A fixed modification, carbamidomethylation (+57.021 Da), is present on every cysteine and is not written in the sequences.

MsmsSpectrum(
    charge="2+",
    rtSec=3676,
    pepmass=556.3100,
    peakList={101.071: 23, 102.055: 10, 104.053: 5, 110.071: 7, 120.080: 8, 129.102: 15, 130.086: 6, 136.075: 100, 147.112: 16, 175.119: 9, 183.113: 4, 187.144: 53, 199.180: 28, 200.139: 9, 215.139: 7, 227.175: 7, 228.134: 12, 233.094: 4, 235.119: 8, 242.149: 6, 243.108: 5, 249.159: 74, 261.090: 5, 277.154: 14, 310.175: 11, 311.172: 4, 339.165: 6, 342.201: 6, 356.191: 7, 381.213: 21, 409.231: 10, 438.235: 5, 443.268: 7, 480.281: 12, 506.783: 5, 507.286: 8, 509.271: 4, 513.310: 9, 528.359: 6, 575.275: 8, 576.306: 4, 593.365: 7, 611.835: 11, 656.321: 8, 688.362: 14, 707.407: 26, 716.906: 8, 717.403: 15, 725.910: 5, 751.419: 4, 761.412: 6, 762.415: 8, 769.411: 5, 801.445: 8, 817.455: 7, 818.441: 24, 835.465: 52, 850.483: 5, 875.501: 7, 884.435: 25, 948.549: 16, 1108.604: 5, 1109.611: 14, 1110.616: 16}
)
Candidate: YLQNLVAYK, confident
Modified residues: none
Formula: C53H82N12O14
Theoretical neutral mass: 1110.6073 Da
Precursor mass error: -1.7 ppm
Precursor neutral mass: 1110.605 Da
Interpreted peaks:
Q immonium	101.071
y1-H2O+	129.102
y1-NH3+	130.086
Y immonium	136.075
y1+	147.112
NL-CO internal	200.139
NL internal	228.134
LQ internal	242.149
QN internal	243.108
a2+	249.159
b2+	277.154
y2+	310.175
LQN internal	356.191
y3+	381.213
y4+	480.281
y5+	593.365
y6+	707.407
y7-NH3+	818.441
y7+	835.465
y8+	948.549

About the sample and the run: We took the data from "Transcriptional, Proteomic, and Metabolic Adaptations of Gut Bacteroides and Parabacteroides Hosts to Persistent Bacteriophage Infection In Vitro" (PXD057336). The sample was digested using trypsin. Data were collected with HCD fragmentation on Orbitrap Exploris 480.